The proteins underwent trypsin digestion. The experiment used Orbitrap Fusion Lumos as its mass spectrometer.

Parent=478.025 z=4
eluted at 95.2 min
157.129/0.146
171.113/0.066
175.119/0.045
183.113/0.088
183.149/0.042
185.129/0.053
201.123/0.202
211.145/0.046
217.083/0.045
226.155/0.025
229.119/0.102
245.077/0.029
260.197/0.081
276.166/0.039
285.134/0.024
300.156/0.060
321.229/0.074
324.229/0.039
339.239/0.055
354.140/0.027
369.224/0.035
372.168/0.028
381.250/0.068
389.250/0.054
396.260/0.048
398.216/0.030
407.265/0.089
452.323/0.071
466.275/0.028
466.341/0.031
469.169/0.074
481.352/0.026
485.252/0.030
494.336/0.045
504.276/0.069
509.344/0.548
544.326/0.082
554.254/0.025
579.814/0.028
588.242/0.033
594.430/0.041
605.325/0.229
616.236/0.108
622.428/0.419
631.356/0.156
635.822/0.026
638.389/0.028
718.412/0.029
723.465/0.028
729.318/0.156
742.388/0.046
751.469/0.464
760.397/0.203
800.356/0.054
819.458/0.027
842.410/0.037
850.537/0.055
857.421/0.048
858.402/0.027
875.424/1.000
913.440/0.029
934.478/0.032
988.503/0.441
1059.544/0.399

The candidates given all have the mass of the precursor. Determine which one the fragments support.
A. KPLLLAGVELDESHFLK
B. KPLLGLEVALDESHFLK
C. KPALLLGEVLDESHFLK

Result: B, KPLLGLEVALDESHFLK.

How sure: 99%
Peak labels:
| m/z | ion |
|---|---|
| 260.197 | y_2 |
| 407.265 | y_3 |
| 544.326 | y_4 |
| 631.356 | y_5 |
| 760.397 | y_6 |
| 875.424 | y_7 |
| 988.503 | y_8 |
| 1059.544 | y_9 |
| 579.814 | y_10++ |
| 226.155 | b_2 |
| 339.239 | b_3 |
| 452.323 | b_4 |
| 509.344 | b_5 |
| 622.428 | b_6 |
| 751.469 | b_7 |
| 850.537 | b_8 |
| 742.388 | y_6-H2O |
| 857.421 | y_7-H2O |
| 858.402 | y_7-NH3 |
| 635.822 | y_11-NH3++ |
| 321.229 | b_3-H2O |
| 481.352 | a_5 |
| 594.430 | a_6 |
| 171.113 | internal LG |
| 183.149 | internal PL-CO |
| 185.129 | internal AL |
| 201.123 | internal EV-CO |
| 211.145 | internal PL |
| 217.083 | internal ES |
| 229.119 | internal EV |
| 245.077 | internal DE |
| 285.134 | internal HF |
| 300.156 | internal GLE |
| 324.229 | internal PLL |
| 354.140 | internal ESH |
| 372.168 | internal SHF |
| 381.250 | internal PLLG |
| 398.216 | internal HFL |
| 469.169 | internal DESH |
| 485.252 | internal SHFL |
| 494.336 | internal PLLGL |